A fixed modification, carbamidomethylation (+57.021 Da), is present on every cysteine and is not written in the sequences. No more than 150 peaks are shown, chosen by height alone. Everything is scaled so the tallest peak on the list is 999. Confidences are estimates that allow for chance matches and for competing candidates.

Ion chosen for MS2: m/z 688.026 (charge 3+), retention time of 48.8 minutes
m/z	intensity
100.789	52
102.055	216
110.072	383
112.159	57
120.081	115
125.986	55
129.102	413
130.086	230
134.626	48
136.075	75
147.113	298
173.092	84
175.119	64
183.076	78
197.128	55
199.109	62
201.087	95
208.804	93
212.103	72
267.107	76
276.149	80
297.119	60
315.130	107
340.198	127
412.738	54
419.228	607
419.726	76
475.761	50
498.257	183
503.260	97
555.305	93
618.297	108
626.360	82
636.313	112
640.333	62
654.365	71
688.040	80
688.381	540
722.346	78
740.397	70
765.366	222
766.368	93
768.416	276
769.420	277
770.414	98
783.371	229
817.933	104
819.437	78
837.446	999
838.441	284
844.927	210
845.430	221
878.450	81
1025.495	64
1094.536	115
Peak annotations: 147.113 = y1+ +K, 498.257 = y4+ +YST, 626.360 = y5+ +K, 740.397 = y6+ +N, 837.446 = y7+ +P, 419.228 = y7++, 817.933 = y14++, 201.087 = b2+ +EA, 315.130 = b3+ +N, 636.313 = b6+ +IHA, 783.371 = b7+ +F, 1025.495 = b9+ +IE, 129.102 = y1-H2O+, 130.086 = y1-NH3+, 819.437 = y7-H2O+, 183.076 = b2-H2O+, 297.119 = b3-H2O+, 618.297 = b6-H2O+, 765.366 = b7-H2O+, 878.450 = b8-H2O+, 1094.536 = b10-H2O+, 102.055 = a1+, 173.092 = a2+, 212.103 = int. PN, 340.198 = int. PNK, 503.260 = int. PNKY, 110.072 = immonium H, 120.081 = immonium F, 136.075 = immonium Y, 419.726 = y7++ isotope, 766.368 = b7-H2O+ isotope
Top hit: EANIHAFIESLPNKYSTK (firm)
Mods: none
Elemental formula: C93H144N24O29
Share of listed intensity explained: 65%
Cleavages seen: 11 of 17
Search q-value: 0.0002
Organism: Homo sapiens
Order not fixed by the main ion series: E1-A2, H5-A6, I8-E9, S10-L11, Y15-T17

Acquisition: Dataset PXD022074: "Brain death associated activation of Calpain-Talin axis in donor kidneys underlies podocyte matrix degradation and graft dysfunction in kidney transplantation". This sample is of Homo sapiens origin. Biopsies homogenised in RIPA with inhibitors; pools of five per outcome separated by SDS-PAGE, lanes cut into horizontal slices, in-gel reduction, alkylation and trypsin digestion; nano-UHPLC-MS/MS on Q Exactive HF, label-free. Digestion of the proteins employed trypsin. Analysis was carried out on Q Exactive HF.